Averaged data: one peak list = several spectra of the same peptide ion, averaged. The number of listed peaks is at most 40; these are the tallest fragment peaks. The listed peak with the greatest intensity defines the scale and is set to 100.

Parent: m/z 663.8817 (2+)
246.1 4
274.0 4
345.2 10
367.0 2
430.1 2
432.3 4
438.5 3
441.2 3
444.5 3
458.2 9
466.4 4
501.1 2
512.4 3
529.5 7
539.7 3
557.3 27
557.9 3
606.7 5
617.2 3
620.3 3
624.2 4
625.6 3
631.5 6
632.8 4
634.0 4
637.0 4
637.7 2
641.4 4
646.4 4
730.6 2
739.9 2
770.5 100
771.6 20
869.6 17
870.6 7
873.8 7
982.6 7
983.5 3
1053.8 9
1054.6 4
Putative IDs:
1. C(cam)IALVPQLGSIR (0.90)
Theoretical neutral mass: 1325.7489 Da
Matched intensity: 71%
Backbone bonds with an ion: 5 of 11
Protein: Pre-mRNA-splicing factor spp42 (spp42, O14187)
Location: 2169-2180
Organism: Schizosaccharomyces pombe
Order not shown by the fragments: C1-I2, P6-L8, G9-R12
Annotated peaks:
y(7): 770.5
b(5): 557.3
y(7) isotope: 771.6
y(8): 869.6
b(3): 345.2
y(10): 1053.8
b(4): 458.2
y(8) isotope: 870.6
y(9): 982.6
a(5): 529.5
y(4): 432.3
a(2): 246.1
y(9) isotope: 983.5

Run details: The biological source of the sample is Schizosaccharomyces pombe. Spectra were acquired by CID fragmentation. MS2 resolution: low (0.5 m/z tolerance).